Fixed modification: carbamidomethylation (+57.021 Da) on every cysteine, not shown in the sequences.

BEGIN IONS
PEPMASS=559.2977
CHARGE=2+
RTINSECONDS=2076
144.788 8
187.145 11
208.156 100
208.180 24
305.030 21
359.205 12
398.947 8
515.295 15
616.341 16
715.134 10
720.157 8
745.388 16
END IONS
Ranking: {"ATSLETGVPSR": "highly likely, 90%"}
Molecular formula: C46H80N14O18
Intensity explained: 24%
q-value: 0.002
Specificity: one end was not made by the enzyme
Peaks accounted for: {"616.341": "y6", "745.388": "y7", "515.295": "y5", "359.205": "y3"}

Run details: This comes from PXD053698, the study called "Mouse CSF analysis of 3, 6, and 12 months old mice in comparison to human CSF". Species in the dataset: Homo sapiens and Mus musculus. Experimental condition: clinical group: no history of neurological disease; material: cerebrospinal fluid. Protein cleavage by trypsin. Setup: Q Exactive, HCD.